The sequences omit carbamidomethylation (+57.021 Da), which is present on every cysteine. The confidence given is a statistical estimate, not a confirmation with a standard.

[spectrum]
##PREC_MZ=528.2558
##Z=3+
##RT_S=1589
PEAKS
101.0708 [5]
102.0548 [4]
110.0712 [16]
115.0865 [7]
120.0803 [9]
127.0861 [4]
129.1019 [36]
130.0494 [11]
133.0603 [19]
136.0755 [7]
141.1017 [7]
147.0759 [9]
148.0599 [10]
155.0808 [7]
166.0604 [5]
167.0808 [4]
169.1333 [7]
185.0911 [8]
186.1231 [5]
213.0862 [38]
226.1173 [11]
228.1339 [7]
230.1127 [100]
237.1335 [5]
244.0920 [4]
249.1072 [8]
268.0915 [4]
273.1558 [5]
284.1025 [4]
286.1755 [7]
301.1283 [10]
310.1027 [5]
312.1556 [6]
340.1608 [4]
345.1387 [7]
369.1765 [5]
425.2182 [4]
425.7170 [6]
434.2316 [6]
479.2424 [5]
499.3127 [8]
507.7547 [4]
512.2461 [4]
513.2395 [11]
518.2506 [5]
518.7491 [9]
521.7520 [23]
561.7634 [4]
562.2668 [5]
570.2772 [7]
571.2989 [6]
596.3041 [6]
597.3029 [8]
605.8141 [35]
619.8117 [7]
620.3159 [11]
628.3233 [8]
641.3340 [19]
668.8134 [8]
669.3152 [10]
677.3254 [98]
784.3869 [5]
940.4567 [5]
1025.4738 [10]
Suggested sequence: YHRRPGSMGPVDPN, probability 0.90
Modified residues: none
Elemental formula: C67H103N23O20S
Calculated monoisotopic mass: 1581.7470 Da
Precursor mass error: -0.9 ppm
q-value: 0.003
Protein's organism: Bacillus subtilis
Observed mass: 1581.746 Da
Peptide ends: one end was not made by the enzyme
Interpreted peaks: y2 (230.1127), b12^2 (677.3254), y2-17 (213.0862), b9^2 (521.7520), y1 (133.0603), H immonium (110.0712), b11^2 iso1 (620.3159), b9-17^2 (513.2395), b12-17^2 iso1 (669.3152), b2 (301.1283), b9-17 (1025.4738), b12-17^2 (668.8134), PG internal (155.0808), y3 (345.1387), b10^2 (570.2772), b11^2 (619.8117), Y immonium (136.0755), PVD internal (312.1556), b4-17 (596.3041), GPVD internal (369.1765), b10-17^2 iso1 (562.2668), PG-28 internal (127.0861), b10-17^2 (561.7634)

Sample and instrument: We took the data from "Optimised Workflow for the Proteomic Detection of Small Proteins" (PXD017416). Species: Bacillus subtilis subsp. subtilis str. 168. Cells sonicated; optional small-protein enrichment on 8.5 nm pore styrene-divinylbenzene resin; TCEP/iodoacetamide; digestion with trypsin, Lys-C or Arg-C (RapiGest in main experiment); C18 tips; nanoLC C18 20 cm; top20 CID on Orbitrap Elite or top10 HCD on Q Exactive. Proteolysis: trypsin. The peptide ions were fragmented by HCD.